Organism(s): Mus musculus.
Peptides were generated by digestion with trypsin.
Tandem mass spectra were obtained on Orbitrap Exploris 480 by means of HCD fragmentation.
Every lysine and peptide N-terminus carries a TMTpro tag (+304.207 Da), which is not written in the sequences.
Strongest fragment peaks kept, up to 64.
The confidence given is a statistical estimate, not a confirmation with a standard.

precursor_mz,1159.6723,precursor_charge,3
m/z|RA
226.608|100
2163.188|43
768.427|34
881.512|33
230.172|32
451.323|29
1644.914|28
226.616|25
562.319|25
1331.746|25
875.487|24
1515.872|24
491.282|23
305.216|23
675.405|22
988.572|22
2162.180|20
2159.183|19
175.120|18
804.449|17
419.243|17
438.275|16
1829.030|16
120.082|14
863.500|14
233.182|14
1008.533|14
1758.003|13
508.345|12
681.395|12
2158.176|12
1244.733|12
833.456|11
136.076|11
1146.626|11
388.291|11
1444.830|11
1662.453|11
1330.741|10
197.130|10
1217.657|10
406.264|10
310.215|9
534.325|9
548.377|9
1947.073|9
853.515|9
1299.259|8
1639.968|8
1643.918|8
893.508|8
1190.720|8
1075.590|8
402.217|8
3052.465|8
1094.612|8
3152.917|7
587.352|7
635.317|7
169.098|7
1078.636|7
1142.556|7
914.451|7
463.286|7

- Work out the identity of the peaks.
  immonium F = 120.082, immonium Y = 136.076, intact tag = 305.216, IPV internal = 310.215, b1 = 406.264, PVIQ internal = 438.275, y1 = 451.323, b2 = 463.286, y2 = 508.345, b3 = 534.325, b4 = 681.395, b5 = 768.427, a6 = 853.515, b6-H2O = 863.500, b6 = 881.512, y5 = 893.508, y6 = 1008.533, b9 = 1190.720, y11 = 1947.073

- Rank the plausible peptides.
  TGAFSIPVIQIVYETLKDQQEGK - 0.99

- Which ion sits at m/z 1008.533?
  m/z 1008.533 = y6; the last 6 residues (DQQEGK), charge 1+.

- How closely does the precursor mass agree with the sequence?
  Calculated m/z 1159.6655 implies an error of +5.8 ppm.

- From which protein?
  ATP-dependent RNA helicase DDX1 (Ddx1, Q91VR5), residues 53 to 75.

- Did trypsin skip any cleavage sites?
  Missed after K17; count 1.